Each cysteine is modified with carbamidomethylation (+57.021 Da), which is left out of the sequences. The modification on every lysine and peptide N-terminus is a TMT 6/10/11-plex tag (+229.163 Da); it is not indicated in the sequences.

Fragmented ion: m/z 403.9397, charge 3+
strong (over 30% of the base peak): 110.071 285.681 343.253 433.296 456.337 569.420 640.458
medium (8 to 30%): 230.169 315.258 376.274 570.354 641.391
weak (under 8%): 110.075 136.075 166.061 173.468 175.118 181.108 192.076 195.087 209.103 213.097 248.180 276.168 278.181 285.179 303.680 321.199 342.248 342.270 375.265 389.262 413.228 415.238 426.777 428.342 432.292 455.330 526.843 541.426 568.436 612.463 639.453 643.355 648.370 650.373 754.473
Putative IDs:
  LLLAHGK	65%
  LLLAGHK	10%
The order of two neighbouring residues is in doubt.
Observed mass: 1208.797 Da
Fragment matches (top candidate): 376.274 y1, 433.296 y2, 570.354 y3, 285.681 y3++, 641.391 y4, 321.199 y4++, 754.473 y5, 343.253 b1, 456.337 b2, 569.420 b3, 640.458 b4, 389.262 b5++, 315.258 a1, 428.342 a2, 541.426 a3, 612.463 a4, 181.108 int AH-CO, 195.087 int HG, 209.103 int AH, 110.071 immonium H, 230.169 intact tag

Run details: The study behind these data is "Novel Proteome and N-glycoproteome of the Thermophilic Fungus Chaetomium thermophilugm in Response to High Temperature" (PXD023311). Material from Thermochaetoides thermophila was analysed. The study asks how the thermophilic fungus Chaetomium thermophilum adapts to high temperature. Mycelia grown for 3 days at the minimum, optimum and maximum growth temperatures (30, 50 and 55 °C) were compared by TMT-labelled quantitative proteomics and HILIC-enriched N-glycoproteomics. Recorded for this sample: strain: CGMCC 3.17990; material: mycelium; medium: CCM medium; time: 3 days growth; temperature: 30, 50 and 55 °C mixed in one TMT set; fraction: 12. Digested with trypsin. Acquisition details: instrument Q Exactive Plus, fragmentation HCD.